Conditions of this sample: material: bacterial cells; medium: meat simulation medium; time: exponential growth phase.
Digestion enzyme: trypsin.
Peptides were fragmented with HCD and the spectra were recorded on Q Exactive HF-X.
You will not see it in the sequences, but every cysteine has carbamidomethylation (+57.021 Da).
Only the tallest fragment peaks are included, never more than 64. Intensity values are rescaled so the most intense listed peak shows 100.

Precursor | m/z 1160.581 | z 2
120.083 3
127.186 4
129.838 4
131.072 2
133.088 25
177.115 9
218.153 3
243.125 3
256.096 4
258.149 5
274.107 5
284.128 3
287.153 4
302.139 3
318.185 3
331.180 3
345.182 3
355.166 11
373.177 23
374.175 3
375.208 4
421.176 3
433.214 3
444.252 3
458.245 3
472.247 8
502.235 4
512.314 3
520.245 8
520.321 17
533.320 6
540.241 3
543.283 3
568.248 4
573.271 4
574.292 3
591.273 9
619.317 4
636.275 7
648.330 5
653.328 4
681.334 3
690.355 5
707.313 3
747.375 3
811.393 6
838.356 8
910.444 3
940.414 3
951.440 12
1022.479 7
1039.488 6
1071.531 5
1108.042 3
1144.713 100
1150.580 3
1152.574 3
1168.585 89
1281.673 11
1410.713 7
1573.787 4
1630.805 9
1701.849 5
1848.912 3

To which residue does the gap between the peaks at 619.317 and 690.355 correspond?
The spacing of 71.038 matches alanine (A), whose residue mass is 71.037.

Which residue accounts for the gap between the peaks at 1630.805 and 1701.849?
The gap is 71.044, which matches alanine (A), residue mass 71.037.

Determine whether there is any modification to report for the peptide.
None.

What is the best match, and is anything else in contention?
VDSAVFAGYEIPPYYDAMIAK
Posterior probability: 0.99

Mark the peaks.
1168.585 is y10; 373.177 is b4; 355.166 is b4-H2O; 1281.673 is y11; 1630.805 is y14; 472.247 is b5; 636.275 is int(PPYYD); 1410.713 is y12; 1039.488 is b10; 533.320 is y5; 258.149 is int(SAV); 274.107 is int(DSA); 690.355 is b7; 1701.849 is y15; 1071.531 is y9; 375.208 is int(VFAG); 619.317 is b6; 256.096 is int(DSA-H2O); 1573.787 is y13; 747.375 is b8; 1848.912 is y16; 910.444 is b9; 302.139 is b3; 707.313 is int(PPYYDA); 1150.580 is y10-H2O; 218.153 is y2; 421.176 is int(AGYE); 1152.574 is b11; 345.182 is a4; 284.128 is b3-H2O; 444.252 is a5; 318.185 is int(AVF); 120.083 is immonium F

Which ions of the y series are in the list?
y2, y5, y9, y10, y11, y12, y13, y14, y15 and y16.

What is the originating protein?
Biotin carboxylase (accC, A0A7Z8D067, Carnobacterium divergens), residues 369 to 389 (shared; other genes: 1).